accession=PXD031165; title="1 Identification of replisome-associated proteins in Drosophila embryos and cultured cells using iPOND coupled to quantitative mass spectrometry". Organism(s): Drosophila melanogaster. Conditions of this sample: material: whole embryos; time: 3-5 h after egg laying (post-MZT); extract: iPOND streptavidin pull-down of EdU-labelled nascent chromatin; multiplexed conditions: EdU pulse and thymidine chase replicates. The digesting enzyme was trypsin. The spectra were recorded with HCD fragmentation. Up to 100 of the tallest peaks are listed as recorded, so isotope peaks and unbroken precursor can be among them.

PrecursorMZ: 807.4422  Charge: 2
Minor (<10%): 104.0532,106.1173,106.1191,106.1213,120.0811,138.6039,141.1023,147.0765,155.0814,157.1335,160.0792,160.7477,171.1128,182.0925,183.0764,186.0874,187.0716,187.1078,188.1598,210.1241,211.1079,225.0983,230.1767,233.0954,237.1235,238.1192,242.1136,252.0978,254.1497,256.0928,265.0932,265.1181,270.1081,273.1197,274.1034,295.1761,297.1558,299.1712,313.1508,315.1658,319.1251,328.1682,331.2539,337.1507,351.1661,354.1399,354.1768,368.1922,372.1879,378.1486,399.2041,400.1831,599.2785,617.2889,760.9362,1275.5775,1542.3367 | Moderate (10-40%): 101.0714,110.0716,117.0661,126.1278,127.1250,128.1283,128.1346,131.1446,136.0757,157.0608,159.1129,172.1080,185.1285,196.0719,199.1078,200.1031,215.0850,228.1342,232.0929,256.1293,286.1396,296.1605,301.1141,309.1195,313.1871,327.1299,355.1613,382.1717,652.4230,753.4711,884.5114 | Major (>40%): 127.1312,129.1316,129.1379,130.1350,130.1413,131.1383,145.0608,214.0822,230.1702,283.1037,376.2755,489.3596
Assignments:
  101.0714 imm. Q
  104.0532 imm. M
  117.0661 a2
  126.1278 reporter ion
  127.1250 reporter ion
  127.1312 reporter ion
  128.1283 reporter ion
  128.1346 reporter ion
  129.1316 reporter ion
  129.1379 reporter ion
  130.1350 reporter ion
  130.1413 reporter ion
  131.1383 reporter ion
  131.1446 reporter ion
  136.0757 imm. Y
  145.0608 b2
  214.0822 b3-H2O
  215.0850 b3-H2O M+1
  230.1702 tag ion
  232.0929 b3
  297.1558 internal-SVQ-H2O
  299.1712 internal-VQA
  301.1141 b4-H2O
  313.1871 internal-QAI
  315.1658 internal-SVQ
  319.1251 b4
  376.2755 y1
  400.1831 b5-H2O
  489.3596 y2
  599.2785 b7-H2O
  617.2889 b7
  652.4230 y3
  753.4711 y4
  884.5114 y5
Best candidate: SGSSVQAIMTYLK(+229.16)
Estimated confidence: very high
Share of listed intensity explained: 65% | Bonds covered: 9 of 12 | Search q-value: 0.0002 | Order not shown by the fragments: S1-G2, V5-A7